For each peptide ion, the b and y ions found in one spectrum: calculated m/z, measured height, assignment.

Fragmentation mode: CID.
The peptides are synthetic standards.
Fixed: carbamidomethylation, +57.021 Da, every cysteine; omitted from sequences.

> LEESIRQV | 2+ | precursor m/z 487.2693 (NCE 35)
243.13[0.53] [b2]
246.14[0.20] [y2]
301.68[0.01] [y5(2+)]
366.21[0.04] [y6(2+)]
372.18[0.14] [b3]
402.25[0.30] [y3]
428.73[0.44] [b7(2+)]
430.73[0.09] [y7(2+)]
459.21[0.09] [b4]
515.33[0.12] [y4]
572.29[0.07] [b5]
602.36[0.26] [y5]
728.39[0.68] [b6]
731.40[1.00] [y6]
856.45[0.06] [b7]
860.45[0.05] [y7]

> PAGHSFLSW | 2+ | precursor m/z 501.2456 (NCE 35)
169.10[0.01] [b2]
205.10[0.69] [y1]
226.12[0.01] [b3]
292.13[0.78] [y2]
299.14[0.02] [b6(2+)]
355.68[0.04] [b7(2+)]
363.18[0.13] [b4]
388.69[0.02] [y6(2+)]
399.20[0.33] [b8(2+)]
405.21[0.12] [y3]
417.20[0.02] [y7(2+)]
450.21[0.07] [b5]
552.28[0.04] [y4]
597.28[0.12] [b6]
639.31[0.06] [y5]
710.36[0.79] [b7]
776.37[0.01] [y6]
797.39[1.00] [b8]
833.39[0.03] [y7]
904.43[0.02] [y8]

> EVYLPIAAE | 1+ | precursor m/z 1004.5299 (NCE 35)
392.18[0.02] [b3]
500.27[0.96] [y5]
505.27[0.08] [b4]
602.32[0.06] [b5]
613.36[0.18] [y6]
715.40[0.22] [b6]
776.42[0.20] [y7]
786.44[0.68] [b7]
857.48[1.00] [b8]

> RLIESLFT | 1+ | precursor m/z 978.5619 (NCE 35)
383.28[0.05] [b3]
467.25[0.05] [y4]
512.32[0.40] [b4]
596.29[0.02] [y5]
599.35[0.10] [b5]
712.44[0.17] [b6]
859.50[1.00] [b7]

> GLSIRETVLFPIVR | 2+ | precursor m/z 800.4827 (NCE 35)
258.14[0.04] [b3]
274.19[0.03] [y2]
371.23[0.02] [b4]
387.27[0.02] [y3]
422.28[0.02] [y7(2+)]
428.75[0.01] [b8(2+)]
484.32[0.43] [y4]
485.29[0.16] [b9(2+)]
527.33[0.22] [b5]
537.32[0.02] [y9(2+)]
558.82[0.06] [b10(2+)]
607.35[0.15] [b11(2+)]
615.37[0.12] [y10(2+)]
631.39[0.45] [y5]
656.37[0.15] [b6]
663.89[0.04] [b12(2+)]
671.91[0.09] [y11(2+)]
713.43[0.10] [b13(2+)]
715.43[0.10] [y12(2+)]
744.48[0.71] [y6]
757.42[0.12] [b7]
771.97[0.08] [y13(2+)]
843.55[0.45] [y7]
856.49[0.12] [b8]
944.59[0.48] [y8]
969.57[0.47] [b9]
1073.64[0.65] [y9]
1116.64[1.00] [b10]
1213.69[0.19] [b11]
1229.74[0.01] [y10]
1326.78[0.23] [b12]
1425.85[0.50] [b13]